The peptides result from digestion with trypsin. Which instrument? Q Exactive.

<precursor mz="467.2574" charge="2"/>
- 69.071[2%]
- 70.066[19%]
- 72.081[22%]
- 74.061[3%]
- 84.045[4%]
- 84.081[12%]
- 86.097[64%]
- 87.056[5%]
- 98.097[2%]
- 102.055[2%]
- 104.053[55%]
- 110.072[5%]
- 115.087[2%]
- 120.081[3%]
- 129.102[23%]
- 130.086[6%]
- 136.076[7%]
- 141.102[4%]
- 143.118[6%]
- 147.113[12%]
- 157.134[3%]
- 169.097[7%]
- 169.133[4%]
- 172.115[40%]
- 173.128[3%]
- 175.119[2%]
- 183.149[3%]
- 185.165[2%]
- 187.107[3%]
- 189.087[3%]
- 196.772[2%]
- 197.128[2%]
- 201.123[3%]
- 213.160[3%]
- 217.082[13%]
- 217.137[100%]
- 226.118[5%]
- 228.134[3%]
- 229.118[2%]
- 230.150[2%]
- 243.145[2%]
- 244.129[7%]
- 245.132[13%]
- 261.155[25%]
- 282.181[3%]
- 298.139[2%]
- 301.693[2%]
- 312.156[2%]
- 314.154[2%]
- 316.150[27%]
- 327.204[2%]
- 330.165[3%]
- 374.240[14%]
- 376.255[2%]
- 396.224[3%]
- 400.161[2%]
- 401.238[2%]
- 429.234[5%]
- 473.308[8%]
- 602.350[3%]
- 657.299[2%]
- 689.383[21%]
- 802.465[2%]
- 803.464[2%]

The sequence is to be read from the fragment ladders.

The 2+ precursor at m/z 467.2574 corresponds to a neutral mass of 932.500 Da.

y fragments, read from the C-terminus, starting with one water and one proton (19.018):
y1 147.113: +128.095 = K
y2 261.155: +114.042 = N
y3 374.240: +113.085 = L/I
y4 473.308: +99.068 = V
y5 602.350: +129.042 = E
y6 689.383: +87.033 = S
y7 802.465: +113.082 = L/I
How far from the last y ion to MH+? 131.04 = M

Matched to MLSEVINK, 932.500 Da calc. The ladders do not distinguish L from I.

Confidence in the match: 99%
Peak labels: 147.11 [y1], 261.16 [y2], 374.24 [y3], 473.31 [y4], 602.35 [y5], 689.38 [y6], 802.47 [y7], 245.13 [b2], 129.10 [y1-H2O], 130.09 [y1-NH3], 243.15 [y2-H2O], 244.13 [y2-NH3], 314.15 [b3-H2O], 217.14 [a2], 173.13 [LS-CO internal], 185.17 [VI-CO internal], 189.09 [SE-CO internal], 201.12 [LS internal], 213.16 [VI internal], 217.08 [SE internal], 228.13 [IN internal], 229.12 [EV internal], 298.14 [SEV-H2O internal], 312.16 [LSE-H2O internal], 316.15 [SEV internal], 327.20 [VIN internal], 330.17 [LSE internal], 429.23 [LSEV internal], 72.08 [imm(V)], 84.05 [imm(E-H2O)], 84.08 [imm(K-NH3)], 86.10 [imm(L/I)], 87.06 [imm(N)], 102.06 [imm(E)], 104.05 [imm(M)]